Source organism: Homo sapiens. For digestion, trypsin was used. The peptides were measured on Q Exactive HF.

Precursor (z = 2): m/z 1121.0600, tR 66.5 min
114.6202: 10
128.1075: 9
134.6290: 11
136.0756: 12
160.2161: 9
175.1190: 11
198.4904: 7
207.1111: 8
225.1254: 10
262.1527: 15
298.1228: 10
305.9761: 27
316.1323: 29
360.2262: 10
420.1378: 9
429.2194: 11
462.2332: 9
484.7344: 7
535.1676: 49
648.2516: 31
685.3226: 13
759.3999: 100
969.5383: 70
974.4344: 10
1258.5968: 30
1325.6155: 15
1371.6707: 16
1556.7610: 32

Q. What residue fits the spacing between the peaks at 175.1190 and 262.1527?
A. Here the gap is 87.0337, a match for serine (S) with its residue mass of 87.0320.

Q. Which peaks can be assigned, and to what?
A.
175.1190  y_1 +R
262.1527  y_2 +S
462.2332  y_4 +AE
759.3999  y_7 +PSL
969.5383  y_9 +PL
1258.5968  y_11 +C(+57.02)E
1371.6707  y_12 +L
1556.7610  y_14 +GQ
316.1323  b_2 +(+42.01)-LC(+57.02)
429.2194  b_3 +L
685.3226  b_5 +QQ
298.1228  b_2-H2O
128.1075  a_1

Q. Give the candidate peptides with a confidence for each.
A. (+42.01)-LC(+57.02)LQQGQLC(+57.02)EPLPSLAESR - 85%

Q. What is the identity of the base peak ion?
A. Peak at m/z 759.3999, assigned y_7: the last 7 residues (PSLAESR), charge 1+.